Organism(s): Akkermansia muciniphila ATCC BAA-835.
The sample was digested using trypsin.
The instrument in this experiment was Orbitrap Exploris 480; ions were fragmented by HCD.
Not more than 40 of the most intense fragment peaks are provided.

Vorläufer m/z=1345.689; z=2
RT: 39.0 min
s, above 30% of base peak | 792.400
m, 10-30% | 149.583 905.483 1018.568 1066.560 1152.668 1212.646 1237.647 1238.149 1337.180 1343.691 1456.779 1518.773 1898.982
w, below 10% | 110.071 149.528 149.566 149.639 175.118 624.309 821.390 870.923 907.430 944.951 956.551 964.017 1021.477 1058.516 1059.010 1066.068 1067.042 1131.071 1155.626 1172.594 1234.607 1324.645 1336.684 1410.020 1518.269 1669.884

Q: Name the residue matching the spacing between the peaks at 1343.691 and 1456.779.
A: The match is leucine or isoleucine (L/I): gap 113.088, residue mass 113.084.

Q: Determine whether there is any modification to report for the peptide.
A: No, there is none to report.

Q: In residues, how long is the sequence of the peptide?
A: It has 25 residues.

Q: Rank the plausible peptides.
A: {"TDTLEGFKENVIMGHLIPAGTGFSR": 0.99}

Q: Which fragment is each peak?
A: 175.118 (y1) | 624.309 (y6) | 792.400 (y8) | 905.483 (y9) | 1018.568 (y10) | 1155.626 (y11) | 1212.646 (y12) | 1343.691 (y13) | 1456.779 (y14) | 1669.884 (y16) | 964.017 (y18^2) | 1066.068 (y20^2) | 1237.647 (y23^2) | 1021.477 (b9) | 1234.607 (b11) | 1898.982 (b17) | 1336.684 (prec-H2O^2) | 1337.180 (prec-NH3^2) | 110.071 (immonium H) | 1238.149 (y23^2 isotope)

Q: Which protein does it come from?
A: DNA-directed RNA polymerase subunit beta' (rpoC, B2UQY1), residues 1332 to 1356.

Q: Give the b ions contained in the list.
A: b9, b11 and b17.

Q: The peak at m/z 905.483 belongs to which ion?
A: Ion y9 is the peak at m/z 905.483: the last 9 residues (IPAGTGFSR), charge 1+.

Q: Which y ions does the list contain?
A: y1, y6, y8, y9, y10, y11, y12, y13, y14, y16, y18, y20 and y23.